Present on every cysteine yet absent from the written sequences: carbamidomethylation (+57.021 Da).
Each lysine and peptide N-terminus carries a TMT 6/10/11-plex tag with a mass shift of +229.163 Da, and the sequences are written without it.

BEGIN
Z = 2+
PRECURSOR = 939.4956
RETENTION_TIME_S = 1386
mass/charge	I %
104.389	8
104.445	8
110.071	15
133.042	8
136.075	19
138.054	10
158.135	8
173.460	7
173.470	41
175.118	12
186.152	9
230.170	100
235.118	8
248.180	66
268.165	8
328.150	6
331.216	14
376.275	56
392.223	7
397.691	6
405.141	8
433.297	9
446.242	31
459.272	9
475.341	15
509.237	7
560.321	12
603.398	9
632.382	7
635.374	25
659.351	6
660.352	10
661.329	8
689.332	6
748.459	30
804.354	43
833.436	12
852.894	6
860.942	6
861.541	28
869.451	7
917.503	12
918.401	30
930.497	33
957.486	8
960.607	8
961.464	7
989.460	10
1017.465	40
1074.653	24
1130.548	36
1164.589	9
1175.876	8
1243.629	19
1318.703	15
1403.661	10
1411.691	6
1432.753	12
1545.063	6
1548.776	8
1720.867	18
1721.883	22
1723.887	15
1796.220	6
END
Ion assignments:
y1 376.28
y2 475.34
y3 635.37
y4 748.46
y5 861.54
y6 960.61
y7 1074.65
y9 1318.70
y10 1432.75
b1 331.22
b2 446.24
b4 689.33
b5 804.35
b6 918.40
b7 1017.47
b8 1130.55
b9 1243.63
b10 1403.66
a4 661.33
precursor-H2O 2+ 930.50
imm C(cam) 133.04
tag ion 230.17
Best match: TDNEDNVILCVK - 90%
Mods: only the fixed ones; Calculated monoisotopic mass: 1876.9970 Da; Precursor error: -10.8 ppm; Explained intensity: 55%; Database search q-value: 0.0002; Taxon: Chaetomium thermophilum; Residues the ladder does not order: none

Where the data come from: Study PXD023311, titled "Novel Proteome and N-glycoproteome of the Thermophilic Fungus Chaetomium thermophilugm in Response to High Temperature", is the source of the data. In terms of species, the sample is from Thermochaetoides thermophila. Recorded for this sample: strain: CGMCC 3.17990; material: mycelium; medium: CCM medium; time: 3 days growth; temperature: 30, 50 and 55 °C mixed in one TMT set; fraction: 9. Digest: trypsin. Instrument: Q Exactive Plus; fragmentation: HCD.